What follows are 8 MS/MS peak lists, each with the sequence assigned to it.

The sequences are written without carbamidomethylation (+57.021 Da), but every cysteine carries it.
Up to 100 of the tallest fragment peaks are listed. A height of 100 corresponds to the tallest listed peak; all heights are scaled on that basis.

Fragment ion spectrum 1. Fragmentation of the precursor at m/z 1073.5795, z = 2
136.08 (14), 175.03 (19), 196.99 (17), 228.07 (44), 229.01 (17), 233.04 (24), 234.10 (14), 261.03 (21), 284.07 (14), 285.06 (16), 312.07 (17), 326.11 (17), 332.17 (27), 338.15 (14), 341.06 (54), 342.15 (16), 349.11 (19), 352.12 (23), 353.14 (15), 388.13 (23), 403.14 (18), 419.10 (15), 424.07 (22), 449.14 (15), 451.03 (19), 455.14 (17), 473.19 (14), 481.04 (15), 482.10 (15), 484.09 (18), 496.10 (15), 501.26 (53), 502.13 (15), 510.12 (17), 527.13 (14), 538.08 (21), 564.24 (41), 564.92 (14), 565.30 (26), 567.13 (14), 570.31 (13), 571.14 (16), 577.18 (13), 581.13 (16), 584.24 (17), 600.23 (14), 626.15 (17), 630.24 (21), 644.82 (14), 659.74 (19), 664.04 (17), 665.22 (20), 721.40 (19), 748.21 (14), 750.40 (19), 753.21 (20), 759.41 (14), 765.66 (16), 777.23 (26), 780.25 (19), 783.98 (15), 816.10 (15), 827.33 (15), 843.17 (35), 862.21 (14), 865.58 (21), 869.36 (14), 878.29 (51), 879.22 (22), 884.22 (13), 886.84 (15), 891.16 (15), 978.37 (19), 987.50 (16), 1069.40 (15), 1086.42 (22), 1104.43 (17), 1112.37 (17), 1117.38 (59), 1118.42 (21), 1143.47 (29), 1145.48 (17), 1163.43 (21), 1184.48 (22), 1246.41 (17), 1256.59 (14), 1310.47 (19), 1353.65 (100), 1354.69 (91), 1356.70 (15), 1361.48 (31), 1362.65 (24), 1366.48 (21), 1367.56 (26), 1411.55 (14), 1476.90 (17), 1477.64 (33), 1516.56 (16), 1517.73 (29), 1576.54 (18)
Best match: SNSVIEYPIGGSSAIVNALVR, probability 0.99
Chemical formula: C94H156N26O31
Matched intensity: 26%
Backbone bonds with an ion: 9 of 20
Protein's organism: Trichodesmium erythraeum
Measured neutral mass: 2145.144 Da
Marked peaks: imm. Y 136.08; y(1) 175.03; a(3) 261.03; b(4) 388.13; a(5) 473.19; b(5)-NH3 484.09; b(5) 501.26; b(5) iso1 502.13; b(6) 630.24; a(8) 862.21; y(11) 1086.42; b(11) 1117.38; b(11) iso1 1118.42; y(12) 1143.47; y(13) 1256.59; y(14) 1353.65; y(14) iso1 1354.69; y(15) 1516.56

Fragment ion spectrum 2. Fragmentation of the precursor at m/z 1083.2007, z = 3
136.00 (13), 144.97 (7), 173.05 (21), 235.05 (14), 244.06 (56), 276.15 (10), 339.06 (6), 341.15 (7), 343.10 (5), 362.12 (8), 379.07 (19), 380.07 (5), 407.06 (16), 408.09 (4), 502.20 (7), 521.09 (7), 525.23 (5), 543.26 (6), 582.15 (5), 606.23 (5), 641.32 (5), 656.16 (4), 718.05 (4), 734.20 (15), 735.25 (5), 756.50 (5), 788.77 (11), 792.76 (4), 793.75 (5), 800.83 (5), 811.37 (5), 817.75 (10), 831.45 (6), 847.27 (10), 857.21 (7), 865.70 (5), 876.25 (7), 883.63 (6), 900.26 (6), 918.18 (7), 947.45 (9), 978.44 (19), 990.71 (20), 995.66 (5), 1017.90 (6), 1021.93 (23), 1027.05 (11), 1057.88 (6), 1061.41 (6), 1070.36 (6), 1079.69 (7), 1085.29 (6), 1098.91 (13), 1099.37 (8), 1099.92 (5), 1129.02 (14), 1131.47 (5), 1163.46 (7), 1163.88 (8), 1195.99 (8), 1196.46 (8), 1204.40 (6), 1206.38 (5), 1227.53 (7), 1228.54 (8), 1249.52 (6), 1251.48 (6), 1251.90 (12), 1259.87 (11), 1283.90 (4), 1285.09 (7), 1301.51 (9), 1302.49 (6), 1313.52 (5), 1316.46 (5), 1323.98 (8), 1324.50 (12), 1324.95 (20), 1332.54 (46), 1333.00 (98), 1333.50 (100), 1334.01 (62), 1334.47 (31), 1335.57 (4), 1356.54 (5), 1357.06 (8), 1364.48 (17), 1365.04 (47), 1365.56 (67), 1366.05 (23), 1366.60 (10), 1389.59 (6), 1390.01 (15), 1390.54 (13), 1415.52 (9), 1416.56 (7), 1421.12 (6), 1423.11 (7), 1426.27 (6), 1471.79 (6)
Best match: TAAYIPIQEM[Oxidation]SINRVENPEEVLQSNETR, probability 0.99
Chemical formula: C137H223N39O50S
Matched intensity: 25%
Backbone bonds with an ion: 13 of 27
Protein's organism: Trichodesmium erythraeum
Measured neutral mass: 3246.580 Da
Marked peaks: imm. Y 136.00; a(2) 144.97; b(2) 173.05; b(3) 244.06; y(2) 276.15; a(4) 379.07; b(4) 407.06; b(4) iso1 408.09; y(5) 606.23; y(6) 734.20; y(6) iso1 735.25; y(7) 847.27; y(15)^2+ 900.26; y(21)^2+ 1259.87; y(11) 1301.51; y(11) iso1 1302.49; y(23)^2+ 1364.48; b(24)^2+ 1365.56; y(12) 1415.52; y(12) iso1 1416.56; y(24)^2+ 1421.12

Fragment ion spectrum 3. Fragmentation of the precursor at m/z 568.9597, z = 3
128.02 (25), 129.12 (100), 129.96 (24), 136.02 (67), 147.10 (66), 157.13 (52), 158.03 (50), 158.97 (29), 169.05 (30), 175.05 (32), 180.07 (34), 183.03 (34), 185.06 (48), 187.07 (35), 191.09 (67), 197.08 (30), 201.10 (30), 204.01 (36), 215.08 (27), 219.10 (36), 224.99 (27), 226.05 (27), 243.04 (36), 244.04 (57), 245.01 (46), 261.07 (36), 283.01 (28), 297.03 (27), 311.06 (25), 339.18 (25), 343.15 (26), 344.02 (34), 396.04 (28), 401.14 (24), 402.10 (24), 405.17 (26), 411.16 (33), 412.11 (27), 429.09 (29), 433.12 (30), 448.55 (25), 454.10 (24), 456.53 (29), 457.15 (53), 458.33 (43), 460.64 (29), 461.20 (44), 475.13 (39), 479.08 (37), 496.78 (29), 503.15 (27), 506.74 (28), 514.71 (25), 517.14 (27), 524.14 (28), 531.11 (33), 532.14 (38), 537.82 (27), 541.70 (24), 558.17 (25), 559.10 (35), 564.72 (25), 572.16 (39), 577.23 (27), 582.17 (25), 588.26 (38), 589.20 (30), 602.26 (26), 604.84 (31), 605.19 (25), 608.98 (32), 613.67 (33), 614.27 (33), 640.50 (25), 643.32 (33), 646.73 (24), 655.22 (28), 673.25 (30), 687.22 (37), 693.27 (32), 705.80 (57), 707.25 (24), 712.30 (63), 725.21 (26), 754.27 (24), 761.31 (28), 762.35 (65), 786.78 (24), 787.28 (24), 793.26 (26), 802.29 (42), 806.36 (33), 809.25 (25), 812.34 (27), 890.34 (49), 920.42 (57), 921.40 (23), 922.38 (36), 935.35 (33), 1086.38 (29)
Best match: AFLM[Oxidation]VDEAHSIGTIGK, probability 0.99
Chemical formula: C75H121N19O24S
Matched intensity: 16%
Backbone bonds with an ion: 10 of 15
Protein's organism: Trichodesmium erythraeum
Measured neutral mass: 1703.857 Da
Marked peaks: y(1) 147.10; a(2) 191.09; y(2) 204.01; b(2) 219.10; y(4)-NH3 401.14; y(5) 475.13; b(4) 479.08; y(10)^2+ or b(9)-H2O^2+ 506.74; b(10)^2+ 559.10; y(11)^2+ 564.72; y(6) 588.26; y(12)^2+ 613.67; y(13)^2+ 687.22; b(6) 693.27; y(8) 812.34

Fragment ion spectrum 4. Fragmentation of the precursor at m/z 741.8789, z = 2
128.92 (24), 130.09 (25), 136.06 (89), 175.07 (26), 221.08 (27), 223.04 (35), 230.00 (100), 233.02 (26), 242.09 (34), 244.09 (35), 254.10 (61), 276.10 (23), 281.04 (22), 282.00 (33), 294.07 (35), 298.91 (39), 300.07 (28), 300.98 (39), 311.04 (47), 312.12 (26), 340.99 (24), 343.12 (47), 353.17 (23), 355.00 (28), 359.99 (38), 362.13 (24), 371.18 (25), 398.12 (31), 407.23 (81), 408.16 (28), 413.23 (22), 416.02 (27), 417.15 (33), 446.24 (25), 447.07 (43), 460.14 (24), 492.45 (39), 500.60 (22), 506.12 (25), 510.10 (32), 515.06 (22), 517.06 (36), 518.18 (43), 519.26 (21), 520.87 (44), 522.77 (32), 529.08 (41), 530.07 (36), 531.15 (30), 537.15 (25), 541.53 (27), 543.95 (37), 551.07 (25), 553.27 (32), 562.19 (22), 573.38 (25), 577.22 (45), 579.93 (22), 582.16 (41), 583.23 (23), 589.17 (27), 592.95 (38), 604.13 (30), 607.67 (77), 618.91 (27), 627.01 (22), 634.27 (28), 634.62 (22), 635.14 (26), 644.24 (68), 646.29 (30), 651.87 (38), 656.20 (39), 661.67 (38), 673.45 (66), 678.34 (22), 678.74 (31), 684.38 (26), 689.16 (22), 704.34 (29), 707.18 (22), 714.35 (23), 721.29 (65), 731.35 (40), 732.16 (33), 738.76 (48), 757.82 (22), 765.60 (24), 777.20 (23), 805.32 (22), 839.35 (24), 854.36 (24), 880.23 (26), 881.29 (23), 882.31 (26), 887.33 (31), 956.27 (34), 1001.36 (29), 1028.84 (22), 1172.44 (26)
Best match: YM[Oxidation]ATLGVSPTIGEK, probability 0.99
Chemical formula: C65H107N15O22S
Matched intensity: 9%
Backbone bonds with an ion: 6 of 13
Protein's organism: Trichodesmium erythraeum
Measured neutral mass: 1481.743 Da
Marked peaks: y(2) 276.10; b(2) 311.04; y(4) 446.24; y(6) 644.24; y(7)-NH3 714.35; y(7) 731.35; b(8) 839.35; y(9) 887.33; y(12) 1172.44

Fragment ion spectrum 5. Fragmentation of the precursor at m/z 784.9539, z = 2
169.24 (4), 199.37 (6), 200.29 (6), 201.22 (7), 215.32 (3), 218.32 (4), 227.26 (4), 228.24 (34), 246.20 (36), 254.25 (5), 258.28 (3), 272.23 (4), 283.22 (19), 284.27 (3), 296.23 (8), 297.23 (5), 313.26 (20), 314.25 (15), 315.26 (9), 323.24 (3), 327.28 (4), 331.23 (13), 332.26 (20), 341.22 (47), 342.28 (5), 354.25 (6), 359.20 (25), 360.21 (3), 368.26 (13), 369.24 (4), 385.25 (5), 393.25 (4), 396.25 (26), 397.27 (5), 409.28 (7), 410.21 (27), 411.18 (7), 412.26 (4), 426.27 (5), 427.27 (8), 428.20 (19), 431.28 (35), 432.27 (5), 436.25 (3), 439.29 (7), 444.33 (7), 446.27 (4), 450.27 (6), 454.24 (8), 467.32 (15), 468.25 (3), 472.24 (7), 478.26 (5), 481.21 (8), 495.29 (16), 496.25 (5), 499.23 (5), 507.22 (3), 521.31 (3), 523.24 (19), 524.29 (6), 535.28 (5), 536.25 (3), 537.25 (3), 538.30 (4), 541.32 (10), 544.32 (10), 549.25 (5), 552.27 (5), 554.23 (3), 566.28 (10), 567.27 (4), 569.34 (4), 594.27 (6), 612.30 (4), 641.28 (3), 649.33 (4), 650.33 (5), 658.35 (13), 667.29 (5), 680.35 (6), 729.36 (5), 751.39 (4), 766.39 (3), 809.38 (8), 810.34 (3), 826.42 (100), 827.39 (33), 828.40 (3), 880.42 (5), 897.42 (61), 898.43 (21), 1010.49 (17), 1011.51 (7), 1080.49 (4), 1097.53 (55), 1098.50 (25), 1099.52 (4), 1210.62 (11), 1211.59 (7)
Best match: SGTLISIAPANIVGQK, probability 0.99
Chemical formula: C69H121N19O22
Matched intensity: 57%
Backbone bonds with an ion: 11 of 15
Protein's organism: Trichodesmium erythraeum
Measured neutral mass: 1567.893 Da
Marked peaks: b(3)-H2O 228.24; b(3) 246.20; a(4) 331.23; y(3) 332.26; b(4)-H2O 341.22; b(4) 359.20; b(4) iso1 360.21; y(4) 431.28; y(4) iso1 432.27; a(5) 444.33; b(5)-H2O 454.24; b(5) 472.24; b(6)-H2O 541.32; y(5) 544.32; y(6) 658.35; y(7) 729.36; y(8)-NH3 809.38; y(8)-NH3 iso1 810.34; y(8) 826.42; y(8) iso1 827.39; y(9)-NH3 880.42; y(9) 897.42; y(9) iso1 898.43; y(10) 1010.49; y(10) iso1 1011.51; y(11) 1097.53; y(11) iso1 1098.50; y(12) 1210.62; y(12) iso1 1211.59

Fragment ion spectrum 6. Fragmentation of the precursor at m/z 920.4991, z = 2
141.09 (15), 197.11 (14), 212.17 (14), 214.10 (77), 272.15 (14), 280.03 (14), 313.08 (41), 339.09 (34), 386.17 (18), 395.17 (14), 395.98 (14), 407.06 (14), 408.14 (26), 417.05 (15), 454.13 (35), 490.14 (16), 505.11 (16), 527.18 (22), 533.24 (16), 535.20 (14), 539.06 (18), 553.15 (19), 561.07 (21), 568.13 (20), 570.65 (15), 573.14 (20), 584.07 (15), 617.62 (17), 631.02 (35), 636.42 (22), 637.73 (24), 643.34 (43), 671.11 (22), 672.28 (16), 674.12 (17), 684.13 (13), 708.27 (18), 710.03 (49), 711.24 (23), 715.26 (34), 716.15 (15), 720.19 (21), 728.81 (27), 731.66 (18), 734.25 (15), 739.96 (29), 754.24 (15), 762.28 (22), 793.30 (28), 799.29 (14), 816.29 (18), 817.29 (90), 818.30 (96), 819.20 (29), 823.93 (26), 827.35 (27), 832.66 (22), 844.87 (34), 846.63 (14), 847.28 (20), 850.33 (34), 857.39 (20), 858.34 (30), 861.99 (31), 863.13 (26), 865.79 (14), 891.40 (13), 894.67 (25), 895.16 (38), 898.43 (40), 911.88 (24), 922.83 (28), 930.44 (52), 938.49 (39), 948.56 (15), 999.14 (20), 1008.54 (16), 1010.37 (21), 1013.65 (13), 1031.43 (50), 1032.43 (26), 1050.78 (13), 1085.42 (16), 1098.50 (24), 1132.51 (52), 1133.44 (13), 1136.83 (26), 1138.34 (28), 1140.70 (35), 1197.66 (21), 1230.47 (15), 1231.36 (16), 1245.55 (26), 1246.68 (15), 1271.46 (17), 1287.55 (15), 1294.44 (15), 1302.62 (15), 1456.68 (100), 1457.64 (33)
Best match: VNVAPNLTTNNLTAIER, probability 0.99
Chemical formula: C78H134N24O27
Matched intensity: 23%
Backbone bonds with an ion: 9 of 16
Protein's organism: Trichodesmium erythraeum
Measured neutral mass: 1838.984 Da
Marked peaks: b(2)-NH3 197.11; b(2) 214.10; b(3) 313.08; y(3) 417.05; b(7) 708.27; y(13)^2+ 728.81; y(7) 816.29; y(8) 930.44; y(9) 1031.43; y(9) iso1 1032.43; y(10) 1132.51; y(10) iso1 1133.44; y(11) 1245.55; y(11) iso1 1246.68; y(13) 1456.68; y(13) iso1 1457.64

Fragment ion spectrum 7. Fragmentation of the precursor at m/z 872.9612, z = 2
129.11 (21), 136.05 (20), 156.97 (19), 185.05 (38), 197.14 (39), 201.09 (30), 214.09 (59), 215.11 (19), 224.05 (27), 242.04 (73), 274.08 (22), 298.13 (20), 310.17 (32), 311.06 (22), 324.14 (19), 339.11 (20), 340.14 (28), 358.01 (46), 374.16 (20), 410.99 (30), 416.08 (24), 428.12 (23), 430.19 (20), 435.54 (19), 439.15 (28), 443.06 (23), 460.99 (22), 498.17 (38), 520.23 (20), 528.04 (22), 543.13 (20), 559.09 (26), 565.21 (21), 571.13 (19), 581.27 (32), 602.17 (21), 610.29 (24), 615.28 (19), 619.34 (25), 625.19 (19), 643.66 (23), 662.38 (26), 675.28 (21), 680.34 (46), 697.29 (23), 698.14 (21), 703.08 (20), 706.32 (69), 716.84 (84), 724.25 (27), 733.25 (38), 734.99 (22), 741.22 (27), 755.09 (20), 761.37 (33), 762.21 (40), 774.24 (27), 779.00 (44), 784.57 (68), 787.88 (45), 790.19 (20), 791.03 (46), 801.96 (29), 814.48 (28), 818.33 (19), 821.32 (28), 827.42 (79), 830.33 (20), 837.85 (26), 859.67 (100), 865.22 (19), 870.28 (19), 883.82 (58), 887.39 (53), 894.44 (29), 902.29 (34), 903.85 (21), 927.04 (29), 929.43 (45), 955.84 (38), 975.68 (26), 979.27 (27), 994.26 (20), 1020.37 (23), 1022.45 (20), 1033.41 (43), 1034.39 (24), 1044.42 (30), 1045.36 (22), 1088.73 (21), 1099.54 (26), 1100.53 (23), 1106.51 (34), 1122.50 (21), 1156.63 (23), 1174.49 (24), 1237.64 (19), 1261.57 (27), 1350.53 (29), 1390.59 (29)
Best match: QIIEDLGNGVSLEMVK, probability 0.90
Chemical formula: C75H129N19O26S
Matched intensity: 16%
Backbone bonds with an ion: 6 of 15
Protein's organism: Trichodesmium erythraeum
Measured neutral mass: 1743.908 Da
Marked peaks: y(1)-H2O 129.11; a(2) 214.09; b(2)-H2O 224.05; b(2) 242.04; b(5)-H2O 581.27; y(5)-NH3 602.17; y(5) 619.34; y(6) 706.32; b(10)-NH3 1022.45; y(10) 1033.41; y(10) iso1 1034.39; y(12) 1261.57; b(13)-H2O 1350.53; y(13) 1390.59

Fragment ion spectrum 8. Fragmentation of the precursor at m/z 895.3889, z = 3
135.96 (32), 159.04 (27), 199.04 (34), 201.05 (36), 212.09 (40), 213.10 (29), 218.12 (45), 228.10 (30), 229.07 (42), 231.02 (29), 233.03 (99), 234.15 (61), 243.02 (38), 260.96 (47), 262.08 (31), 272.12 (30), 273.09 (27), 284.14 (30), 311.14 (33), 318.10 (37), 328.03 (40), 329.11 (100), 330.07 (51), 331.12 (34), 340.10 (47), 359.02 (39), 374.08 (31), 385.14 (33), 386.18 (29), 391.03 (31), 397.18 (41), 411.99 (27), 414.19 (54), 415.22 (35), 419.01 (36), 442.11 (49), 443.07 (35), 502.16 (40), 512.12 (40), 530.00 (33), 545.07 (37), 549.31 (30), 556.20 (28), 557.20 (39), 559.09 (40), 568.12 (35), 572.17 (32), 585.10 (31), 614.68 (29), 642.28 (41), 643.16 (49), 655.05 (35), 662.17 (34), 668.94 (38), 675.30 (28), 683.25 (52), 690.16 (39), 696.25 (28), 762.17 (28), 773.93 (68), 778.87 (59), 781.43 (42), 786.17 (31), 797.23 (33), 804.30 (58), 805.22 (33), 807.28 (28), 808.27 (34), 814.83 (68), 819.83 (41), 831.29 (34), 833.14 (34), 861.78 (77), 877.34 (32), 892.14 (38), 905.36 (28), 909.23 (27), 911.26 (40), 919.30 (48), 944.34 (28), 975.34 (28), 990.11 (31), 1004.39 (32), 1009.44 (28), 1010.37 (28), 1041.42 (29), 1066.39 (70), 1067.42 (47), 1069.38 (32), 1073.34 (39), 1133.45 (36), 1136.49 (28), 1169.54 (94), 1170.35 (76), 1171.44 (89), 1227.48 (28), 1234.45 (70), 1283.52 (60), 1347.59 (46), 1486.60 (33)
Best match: EMASELEFNFPYCFDETQEVAK, probability 0.90
Chemical formula: C119H170N26O41S2
Matched intensity: 21%
Backbone bonds with an ion: 10 of 21
Protein's organism: Trichodesmium erythraeum
Measured neutral mass: 2683.145 Da
Marked peaks: imm. Y 135.96; y(3)^2+ 159.04; y(2) 218.12; a(2) 233.03; b(2)-H2O 243.02; b(2) 260.96; b(4) 419.01; y(5)-H2O 556.20; y(6) 675.30; a(7) 762.17; y(7) 804.30; y(7) iso1 805.22; a(8) 909.23; y(8) 919.30; y(9) 1066.39; y(9) iso1 1067.42; y(17)^2+ 1069.38; y(18)^2+ 1133.45; b(20)^2+ 1234.45; y(12) 1486.60

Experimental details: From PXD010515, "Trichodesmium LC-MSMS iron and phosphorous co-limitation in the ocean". The sample was obtained from Trichodesmium erythraeum IMS101. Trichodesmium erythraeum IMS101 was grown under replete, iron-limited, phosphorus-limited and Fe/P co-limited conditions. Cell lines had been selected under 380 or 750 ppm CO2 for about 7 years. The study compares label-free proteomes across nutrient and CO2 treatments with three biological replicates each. Experimental condition: strain: IMS101. Digest: trypsin. Source instrument: Orbitrap Fusion. Fragments were measured at unit resolution, so match them within 0.5 m/z.